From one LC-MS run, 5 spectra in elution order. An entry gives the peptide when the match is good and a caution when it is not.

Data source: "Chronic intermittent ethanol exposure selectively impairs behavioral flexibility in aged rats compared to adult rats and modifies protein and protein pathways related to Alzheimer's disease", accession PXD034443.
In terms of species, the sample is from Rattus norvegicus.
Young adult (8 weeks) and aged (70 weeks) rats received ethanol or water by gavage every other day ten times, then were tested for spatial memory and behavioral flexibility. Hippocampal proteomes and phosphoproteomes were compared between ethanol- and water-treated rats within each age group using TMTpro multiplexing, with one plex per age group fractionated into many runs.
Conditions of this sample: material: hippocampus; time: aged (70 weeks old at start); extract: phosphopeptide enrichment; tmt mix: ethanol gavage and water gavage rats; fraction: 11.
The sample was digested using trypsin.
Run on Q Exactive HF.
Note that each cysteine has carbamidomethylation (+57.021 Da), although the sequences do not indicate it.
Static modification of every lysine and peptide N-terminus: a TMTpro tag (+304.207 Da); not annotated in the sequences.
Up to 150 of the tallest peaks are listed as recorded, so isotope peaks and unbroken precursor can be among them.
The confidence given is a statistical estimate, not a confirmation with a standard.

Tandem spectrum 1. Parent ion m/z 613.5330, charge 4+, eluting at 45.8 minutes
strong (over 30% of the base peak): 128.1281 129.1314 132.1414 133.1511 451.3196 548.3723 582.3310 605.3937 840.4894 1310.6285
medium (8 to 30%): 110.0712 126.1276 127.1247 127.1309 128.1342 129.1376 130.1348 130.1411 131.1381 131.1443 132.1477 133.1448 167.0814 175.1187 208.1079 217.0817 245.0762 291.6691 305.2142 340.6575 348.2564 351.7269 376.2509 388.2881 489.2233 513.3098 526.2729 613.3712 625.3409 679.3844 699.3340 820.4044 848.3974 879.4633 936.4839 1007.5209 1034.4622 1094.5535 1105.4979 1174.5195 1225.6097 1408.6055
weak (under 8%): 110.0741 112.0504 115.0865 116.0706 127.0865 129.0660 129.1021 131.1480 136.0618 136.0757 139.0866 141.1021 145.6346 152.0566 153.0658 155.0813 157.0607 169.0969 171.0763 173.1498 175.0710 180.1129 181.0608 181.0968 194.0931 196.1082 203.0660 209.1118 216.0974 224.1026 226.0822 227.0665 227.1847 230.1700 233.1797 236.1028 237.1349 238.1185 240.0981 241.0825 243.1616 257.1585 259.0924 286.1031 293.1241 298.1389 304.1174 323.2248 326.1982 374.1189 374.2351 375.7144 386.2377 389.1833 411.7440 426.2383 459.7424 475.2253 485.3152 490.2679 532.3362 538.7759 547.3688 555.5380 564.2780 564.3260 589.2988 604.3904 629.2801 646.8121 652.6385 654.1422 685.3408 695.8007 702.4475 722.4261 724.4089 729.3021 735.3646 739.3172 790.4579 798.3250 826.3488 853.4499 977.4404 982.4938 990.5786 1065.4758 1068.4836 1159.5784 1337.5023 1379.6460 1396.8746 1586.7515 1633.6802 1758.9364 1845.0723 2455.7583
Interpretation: AHS[+79.9663]PAEGASTDSSS[+79.9663]PGPK [probable]
Formula: C84[13C]14H159N23[15N]4O41P2
Error: +0.6 ppm
From protein: Folliculin (Flcn, Q76JQ2)
Taxon: Rattus norvegicus
Neutral mass: 2450.103 Da
Marked peaks: y2 at 548.3723; y3 at 605.3937; y1 at 451.3196; b3-H3PO4 at 582.3310; reporter ion at 129.1314; reporter ion at 133.1511; reporter ion at 132.1414; reporter ion at 128.1281; b11-H3PO4 at 1310.6285; reporter ion at 127.1309; reporter ion at 130.1411; reporter ion at 130.1348; reporter ion at 133.1448; reporter ion at 131.1381; reporter ion at 132.1477; reporter ion at 129.1376; reporter ion at 131.1443; b5 at 848.3974; reporter ion at 127.1247; b6-H3PO4 at 879.4633; reporter ion at 128.1342; imm H at 110.0712; b7 at 1034.4622; b3-H3PO4(2+) at 291.6691; reporter ion at 126.1276; b11 at 1408.6055; b8-H3PO4 at 1007.5209; b7-H3PO4 at 936.4839; b6(2+) at 489.2233; b8 at 1105.4979; b4-H3PO4 at 679.3844; b2 at 513.3098; b1 at 376.2509; y4(2+) at 351.7269; b9-H2O at 1174.5195; int. TD at 217.0817; b3(2+) at 340.6575; b9-H3PO4 at 1094.5535; a5 at 820.4044; cleaved tag at 305.2142; a1 at 348.2564; b12-H3PO4(2+) at 699.3340; b5-H3PO4(2+) at 375.7144; int. PG at 155.0813; b2(2+) at 257.1585; y5-H3PO4(2+) at 386.2377; int. PG-CO at 127.0865; b11-H2O(2+) at 695.8007; b12-H2O(2+) at 739.3172; b6 at 977.4404; int. PA at 169.0969; int. PA-CO at 141.1021; int. PAE at 298.1389; int. SS-H2O at 157.0607; y4 at 702.4475; a2 at 485.3152; int. GA at 129.0660; reporter ion at 131.1480; b4(2+) at 389.1833; int. SS at 175.0710; int. DS at 203.0660; int. GAS at 216.0974; b14-H3PO4(2+) at 826.3488

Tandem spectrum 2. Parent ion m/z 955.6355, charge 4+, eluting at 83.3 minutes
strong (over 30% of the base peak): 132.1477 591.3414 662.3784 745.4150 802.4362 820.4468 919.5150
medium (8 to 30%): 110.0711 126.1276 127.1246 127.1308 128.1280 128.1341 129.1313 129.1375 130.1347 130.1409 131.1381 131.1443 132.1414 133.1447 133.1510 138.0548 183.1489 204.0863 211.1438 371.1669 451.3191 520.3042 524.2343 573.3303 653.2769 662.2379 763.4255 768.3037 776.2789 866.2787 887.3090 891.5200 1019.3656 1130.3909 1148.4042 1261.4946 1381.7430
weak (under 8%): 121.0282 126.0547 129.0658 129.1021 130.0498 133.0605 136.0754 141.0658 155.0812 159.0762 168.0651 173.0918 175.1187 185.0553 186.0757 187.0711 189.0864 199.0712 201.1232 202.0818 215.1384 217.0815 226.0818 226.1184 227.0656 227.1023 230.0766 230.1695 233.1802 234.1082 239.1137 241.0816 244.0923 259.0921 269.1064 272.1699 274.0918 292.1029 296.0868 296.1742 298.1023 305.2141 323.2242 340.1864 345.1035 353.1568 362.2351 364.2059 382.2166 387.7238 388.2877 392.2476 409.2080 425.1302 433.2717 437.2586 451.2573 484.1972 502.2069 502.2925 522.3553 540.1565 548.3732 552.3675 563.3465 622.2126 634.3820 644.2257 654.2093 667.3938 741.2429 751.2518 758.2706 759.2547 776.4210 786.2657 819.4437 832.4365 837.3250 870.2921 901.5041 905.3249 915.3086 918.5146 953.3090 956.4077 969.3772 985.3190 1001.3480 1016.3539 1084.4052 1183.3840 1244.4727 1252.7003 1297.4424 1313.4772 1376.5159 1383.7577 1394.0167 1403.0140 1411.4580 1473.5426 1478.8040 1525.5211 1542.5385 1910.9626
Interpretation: GASAATGVPLES[+79.9663]DEDSNDNDNDLENENCMHTN [uncertain]; else GASAATGVPLESDEDS[+79.9663]NDNDNDLENENCMHTN [uncertain]
From protein: Ubiquitin carboxyl-terminal hydrolase 15 (Usp15, Q9R085)
Taxon: Rattus norvegicus
Neutral mass: 3818.513 Da
Marked peaks (first sequence): b7 at 820.4468; b8 at 919.5150; b7-H2O at 802.4362; b6-H2O at 745.4150; b4 at 591.3414; b5 at 662.3784; reporter ion at 132.1477; y8 at 1019.3656; reporter ion at 127.1246; a8 at 891.5200; reporter ion at 130.1409; y9 at 1148.4042; reporter ion at 131.1381; reporter ion at 132.1414; reporter ion at 133.1510; reporter ion at 131.1443; y3 at 371.1669; b6 at 763.4255; reporter ion at 129.1375; b3 at 520.3042; reporter ion at 130.1347; reporter ion at 128.1280; reporter ion at 127.1308; reporter ion at 133.1447; reporter ion at 128.1341; y6 at 776.2789; b4-H2O at 573.3303; reporter ion at 129.1313; int. PL-CO at 183.1489; reporter ion at 126.1276; y9-H2O at 1130.3909; y7-H2O at 887.3090; imm H at 110.0711; y10 at 1261.4946; int. PL at 211.1438; y5 at 662.2379; cleaved tag at 305.2141; y3-H2O at 353.1568; y7 at 905.3249; y8-H2O at 1001.3480; int. PLE at 340.1864; b3-H2O at 502.2925; int. ND at 230.0766; b2 at 433.2717; int. AT-H2O at 155.0812; int. PLES[+79.9663]D at 622.2126; y11 at 1376.5159; y6-NH3 at 759.2547; b8-H2O at 901.5041; int. AS at 159.0762; int. DND at 345.1035; y6-H2O at 758.2706; b1 at 362.2351; int. PLES[+79.9663]DE at 751.2518; int. EN at 244.0923; int. HT at 239.1137; int. MH at 269.1064; int. AS-H2O at 141.0658; a4 at 563.3465; y5-H2O at 644.2257; y2 at 234.1082; y12-NH3 at 1473.5426; y4 at 502.2069; y4-H2O at 484.1972; int. SN at 202.0818; a5 at 634.3820; y10-NH3 at 1244.4727; int. EN-H2O at 226.0818; int. AT at 173.0918; y2-NH3 at 217.0815

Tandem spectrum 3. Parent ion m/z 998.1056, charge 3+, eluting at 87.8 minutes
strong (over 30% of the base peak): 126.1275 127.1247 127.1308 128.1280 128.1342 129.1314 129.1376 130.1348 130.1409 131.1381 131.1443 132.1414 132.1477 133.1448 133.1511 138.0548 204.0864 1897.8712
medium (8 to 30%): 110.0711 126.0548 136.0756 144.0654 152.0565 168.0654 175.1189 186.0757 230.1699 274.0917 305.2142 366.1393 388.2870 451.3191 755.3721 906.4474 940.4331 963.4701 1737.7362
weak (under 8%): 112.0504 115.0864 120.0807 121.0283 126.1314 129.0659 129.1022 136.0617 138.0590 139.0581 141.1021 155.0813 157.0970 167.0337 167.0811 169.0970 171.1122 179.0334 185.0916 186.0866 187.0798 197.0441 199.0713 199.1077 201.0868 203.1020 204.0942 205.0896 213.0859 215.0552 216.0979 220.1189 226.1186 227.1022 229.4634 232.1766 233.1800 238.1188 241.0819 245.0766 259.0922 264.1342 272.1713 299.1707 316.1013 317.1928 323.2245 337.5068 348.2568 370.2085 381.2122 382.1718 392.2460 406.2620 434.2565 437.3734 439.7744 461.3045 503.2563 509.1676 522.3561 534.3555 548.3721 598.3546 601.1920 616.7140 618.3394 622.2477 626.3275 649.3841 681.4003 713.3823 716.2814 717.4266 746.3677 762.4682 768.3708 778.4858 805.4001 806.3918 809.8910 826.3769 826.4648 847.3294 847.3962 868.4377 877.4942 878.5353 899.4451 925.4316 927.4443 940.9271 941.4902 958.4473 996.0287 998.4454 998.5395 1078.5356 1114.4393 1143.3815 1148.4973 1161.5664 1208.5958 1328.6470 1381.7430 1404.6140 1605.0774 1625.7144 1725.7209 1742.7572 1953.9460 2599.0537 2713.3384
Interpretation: EENQTGPTTT[+79.9663]PS[+79.9663]DTQDLDM[+15.9949]K [outside chance]; else EENQTGPTTT[+79.9663]PSDT[+79.9663]QDLDM[+15.9949]K [outside chance]; else EENQTGPTT[+79.9663]T[+79.9663]PSDTQDLDM[+15.9949]K [outside chance]; else EENQTGPTTTPS[+79.9663]DT[+79.9663]QDLDM[+15.9949]K [outside chance]
Neutral mass: 2991.295 Da
Marked peaks (first sequence): reporter ion at 133.1511; reporter ion at 128.1342; reporter ion at 129.1376; reporter ion at 132.1477; reporter ion at 130.1348; reporter ion at 126.1275; reporter ion at 127.1247; reporter ion at 132.1414; reporter ion at 131.1443; reporter ion at 133.1448; reporter ion at 130.1409; reporter ion at 127.1308; reporter ion at 128.1280; reporter ion at 129.1314; reporter ion at 131.1381; y1 at 451.3191; cleaved tag at 305.2142; b5 at 906.4474; b6 at 963.4701; b4 at 805.4001; b1 at 434.2565; y2 at 598.3546; y3-CH4SO at 649.3841; y4 at 826.4648; y3 at 713.3823; b8 at 1161.5664; y5-CH4SO at 877.4942; a1 at 406.2620; y2-CH4SO at 534.3555; y5 at 941.4902; y4-CH4SO at 762.4682; reporter ion at 126.1314

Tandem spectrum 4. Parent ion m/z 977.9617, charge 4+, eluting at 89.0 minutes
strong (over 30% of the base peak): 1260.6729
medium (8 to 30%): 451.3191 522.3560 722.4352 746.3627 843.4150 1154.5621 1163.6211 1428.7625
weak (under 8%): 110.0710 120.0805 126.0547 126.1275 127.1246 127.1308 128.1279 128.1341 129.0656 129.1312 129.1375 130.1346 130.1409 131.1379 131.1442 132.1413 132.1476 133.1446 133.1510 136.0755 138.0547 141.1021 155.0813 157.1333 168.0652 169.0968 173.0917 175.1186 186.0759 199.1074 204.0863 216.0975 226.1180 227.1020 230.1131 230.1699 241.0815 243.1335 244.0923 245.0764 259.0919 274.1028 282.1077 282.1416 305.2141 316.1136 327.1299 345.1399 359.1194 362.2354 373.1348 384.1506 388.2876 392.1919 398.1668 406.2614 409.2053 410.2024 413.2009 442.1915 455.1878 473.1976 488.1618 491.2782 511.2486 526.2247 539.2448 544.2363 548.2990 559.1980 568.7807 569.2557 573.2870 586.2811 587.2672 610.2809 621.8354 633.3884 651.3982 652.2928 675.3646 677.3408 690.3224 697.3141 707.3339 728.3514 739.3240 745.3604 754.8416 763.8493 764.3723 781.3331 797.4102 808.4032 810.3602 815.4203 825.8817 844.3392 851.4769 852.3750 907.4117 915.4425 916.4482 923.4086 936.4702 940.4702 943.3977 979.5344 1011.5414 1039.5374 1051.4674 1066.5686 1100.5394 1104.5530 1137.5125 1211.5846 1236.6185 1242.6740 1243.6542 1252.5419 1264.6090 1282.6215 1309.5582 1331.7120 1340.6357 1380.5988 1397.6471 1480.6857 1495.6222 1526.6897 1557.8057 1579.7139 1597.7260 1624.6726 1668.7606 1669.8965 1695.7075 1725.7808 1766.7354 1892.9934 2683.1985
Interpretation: no peptide assigned
Neutral mass: 3907.818 Da

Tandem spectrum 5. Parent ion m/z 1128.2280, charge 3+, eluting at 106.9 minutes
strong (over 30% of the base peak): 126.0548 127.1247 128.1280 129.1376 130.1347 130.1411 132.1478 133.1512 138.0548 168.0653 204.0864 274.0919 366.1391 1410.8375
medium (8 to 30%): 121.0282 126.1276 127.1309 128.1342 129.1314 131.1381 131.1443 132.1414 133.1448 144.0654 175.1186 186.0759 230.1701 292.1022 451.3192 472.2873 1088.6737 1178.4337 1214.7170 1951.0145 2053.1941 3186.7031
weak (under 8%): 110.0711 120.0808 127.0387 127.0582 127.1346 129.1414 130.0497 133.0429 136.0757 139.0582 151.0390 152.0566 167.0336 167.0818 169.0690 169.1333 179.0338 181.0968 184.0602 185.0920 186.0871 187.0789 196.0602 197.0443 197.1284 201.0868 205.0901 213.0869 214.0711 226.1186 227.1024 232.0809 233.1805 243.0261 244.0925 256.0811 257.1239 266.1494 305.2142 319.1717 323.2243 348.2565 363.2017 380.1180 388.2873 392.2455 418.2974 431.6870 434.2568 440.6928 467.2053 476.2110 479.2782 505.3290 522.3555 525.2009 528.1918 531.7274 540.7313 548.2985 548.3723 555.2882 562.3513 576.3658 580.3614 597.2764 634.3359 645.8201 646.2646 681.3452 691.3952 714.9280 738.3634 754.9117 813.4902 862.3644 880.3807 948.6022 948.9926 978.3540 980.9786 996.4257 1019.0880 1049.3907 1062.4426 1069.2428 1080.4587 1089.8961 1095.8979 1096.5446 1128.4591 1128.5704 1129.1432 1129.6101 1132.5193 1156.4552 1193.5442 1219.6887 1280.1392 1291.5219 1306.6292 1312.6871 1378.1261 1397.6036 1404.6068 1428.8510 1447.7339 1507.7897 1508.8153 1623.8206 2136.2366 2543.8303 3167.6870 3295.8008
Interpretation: SSS[+79.9663]CGDAELLGQATLPVGS[+79.9663]PSKPLSR [uncertain]; else SS[+79.9663]SCGDAELLGQATLPVGS[+79.9663]PSKPLSR [uncertain]; else S[+79.9663]SSCGDAELLGQATLPVGS[+79.9663]PSKPLSR [outside chance]
From protein: C2CD2-like (C2cd2l, F7EUW3)
Taxon: Rattus norvegicus
Neutral mass: 3381.662 Da
Marked peaks (first sequence): y11-H3PO4 at 1410.8375; reporter ion at 132.1478; reporter ion at 130.1411; reporter ion at 133.1512; reporter ion at 129.1376; reporter ion at 130.1347; reporter ion at 127.1247; reporter ion at 128.1280; reporter ion at 128.1342; reporter ion at 132.1414; y7 at 1088.6737; reporter ion at 131.1443; reporter ion at 129.1314; reporter ion at 127.1309; reporter ion at 131.1381; reporter ion at 126.1276; reporter ion at 133.1448; y4 at 472.2873; b8 at 1178.4337; y9-H3PO4 at 1214.7170; y1 at 175.1186; b9-H3PO4 at 1193.5442; b8-H3PO4 at 1080.4587; b6-H3PO4 at 880.3807; cleaved tag at 305.2142; y11(2+) at 754.9117; b6 at 978.3540; b1 at 392.2455; b9 at 1291.5219; b3-H3PO4 at 548.2985; y11 at 1508.8153; int. GQA at 257.1239; b10 at 1404.6068; reporter ion at 129.1414; b10-H3PO4 at 1306.6292; b7 at 1049.3907; y9 at 1312.6871; reporter ion at 127.1346; int. GDA at 244.0925; imm C(cam) at 133.0429; b2 at 479.2782